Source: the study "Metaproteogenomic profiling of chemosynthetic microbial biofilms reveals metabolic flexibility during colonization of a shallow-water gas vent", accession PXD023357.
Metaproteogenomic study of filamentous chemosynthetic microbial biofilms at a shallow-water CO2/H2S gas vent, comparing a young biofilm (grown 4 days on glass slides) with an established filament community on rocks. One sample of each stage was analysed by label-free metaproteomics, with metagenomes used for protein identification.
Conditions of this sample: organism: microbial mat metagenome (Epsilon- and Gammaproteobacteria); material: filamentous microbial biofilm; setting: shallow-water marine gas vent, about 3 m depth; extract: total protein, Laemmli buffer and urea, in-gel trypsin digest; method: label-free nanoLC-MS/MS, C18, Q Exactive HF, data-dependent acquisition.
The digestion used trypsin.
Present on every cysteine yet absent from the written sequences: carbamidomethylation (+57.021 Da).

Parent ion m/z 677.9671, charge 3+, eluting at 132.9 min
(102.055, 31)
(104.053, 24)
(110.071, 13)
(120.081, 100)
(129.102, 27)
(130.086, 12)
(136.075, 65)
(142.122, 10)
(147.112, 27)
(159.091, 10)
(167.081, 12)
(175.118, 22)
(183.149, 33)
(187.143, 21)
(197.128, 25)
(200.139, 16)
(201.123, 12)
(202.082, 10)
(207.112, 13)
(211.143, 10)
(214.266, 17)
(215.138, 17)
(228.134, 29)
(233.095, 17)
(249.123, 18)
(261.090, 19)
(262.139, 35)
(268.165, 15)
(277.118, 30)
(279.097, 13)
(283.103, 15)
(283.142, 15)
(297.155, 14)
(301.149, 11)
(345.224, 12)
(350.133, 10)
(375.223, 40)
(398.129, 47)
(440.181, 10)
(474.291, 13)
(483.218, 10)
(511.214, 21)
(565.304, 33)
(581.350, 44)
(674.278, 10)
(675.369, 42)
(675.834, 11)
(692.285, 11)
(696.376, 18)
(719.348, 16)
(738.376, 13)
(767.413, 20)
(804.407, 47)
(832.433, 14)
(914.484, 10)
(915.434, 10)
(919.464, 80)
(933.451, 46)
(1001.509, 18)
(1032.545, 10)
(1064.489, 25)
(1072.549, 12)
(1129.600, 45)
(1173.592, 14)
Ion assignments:
| m/z | ion |
|---|---|
| 147.112 | y1 +K |
| 262.139 | y2 +D |
| 375.223 | y3 +L |
| 474.291 | y4 +V |
| 675.369 | y6 +SN |
| 804.407 | y7 +E |
| 933.451 | y8 +E |
| 1064.489 | y9 +M |
| 692.285 | b6 |
| 129.102 | y1-H2O |
| 130.086 | y1-NH3 |
| 915.434 | y8-H2O |
| 283.103 | b3-H2O |
| 398.129 | b4-H2O |
| 511.214 | b5-H2O |
| 674.278 | b6-H2O |
| 102.055 | a1 |
| 202.082 | internal SN |
| 233.095 | internal EM-CO |
| 249.123 | internal FE-CO |
| 261.090 | internal EM |
| 277.118 | internal FE |
| 301.149 | internal SNV |
| 440.181 | internal YFE |
| 104.053 | imm M |
| 120.081 | imm F |
| 136.075 | imm Y |
Candidate sequences:
1. EGNDLYFEMEESNVLDK - 0.99
Mods: none; Calculated monoisotopic mass: 2030.8779 Da; Mass error: +0.8 ppm